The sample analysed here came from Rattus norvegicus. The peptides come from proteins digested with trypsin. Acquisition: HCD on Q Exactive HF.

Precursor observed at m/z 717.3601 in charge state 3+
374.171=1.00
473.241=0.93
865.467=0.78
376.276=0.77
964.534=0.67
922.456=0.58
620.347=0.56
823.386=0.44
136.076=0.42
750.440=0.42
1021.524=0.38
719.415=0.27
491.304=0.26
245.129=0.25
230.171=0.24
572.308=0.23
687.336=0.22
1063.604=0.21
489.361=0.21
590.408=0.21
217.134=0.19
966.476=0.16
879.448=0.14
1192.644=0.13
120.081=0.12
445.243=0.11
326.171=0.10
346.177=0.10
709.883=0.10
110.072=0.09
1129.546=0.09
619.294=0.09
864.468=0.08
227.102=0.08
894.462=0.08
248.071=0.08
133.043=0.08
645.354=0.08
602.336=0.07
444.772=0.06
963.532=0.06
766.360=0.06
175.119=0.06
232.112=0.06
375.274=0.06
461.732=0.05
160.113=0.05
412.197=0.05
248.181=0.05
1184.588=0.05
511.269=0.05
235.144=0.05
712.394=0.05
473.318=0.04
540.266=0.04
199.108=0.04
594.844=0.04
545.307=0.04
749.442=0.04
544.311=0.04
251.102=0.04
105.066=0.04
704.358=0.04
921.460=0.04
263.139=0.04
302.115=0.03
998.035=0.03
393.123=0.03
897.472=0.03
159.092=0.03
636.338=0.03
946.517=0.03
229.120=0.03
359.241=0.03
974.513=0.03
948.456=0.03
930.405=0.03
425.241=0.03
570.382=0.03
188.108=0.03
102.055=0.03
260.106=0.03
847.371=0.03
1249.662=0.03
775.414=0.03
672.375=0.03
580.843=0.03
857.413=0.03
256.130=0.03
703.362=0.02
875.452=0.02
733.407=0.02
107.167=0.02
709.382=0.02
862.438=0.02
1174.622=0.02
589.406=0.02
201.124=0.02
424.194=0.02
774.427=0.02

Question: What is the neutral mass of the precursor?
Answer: 2149.058 Da, obtained as 3 × (m/z − 1.00728).

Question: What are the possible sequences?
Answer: [TMT6plex]-EMEFGVVYSC[Carbamidomethyl]VEDK[TMT6plex]
How sure: 99%

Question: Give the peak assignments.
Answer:
Imm-E 102.055
Imm-F 120.081
Imm-C(cam) 133.043
Imm-Y 136.076
cleaved tag 230.171
y1 376.276
y2 491.304
y3-H2O 602.336
b3 619.294
y3 620.347
y4 719.415
b4 766.360
b5 823.386
y5 879.448
a6 894.462
b6 922.456
y6 966.476
b7 1021.524
y7 1129.546
b8 1184.588

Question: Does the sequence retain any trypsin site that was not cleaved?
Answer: Count: 0.

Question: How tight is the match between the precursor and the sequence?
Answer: Calculation gives m/z 717.3565, hence an error of +5.0 ppm.

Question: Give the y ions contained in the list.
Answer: y1, y2, y3, y4, y5, y6 and y7.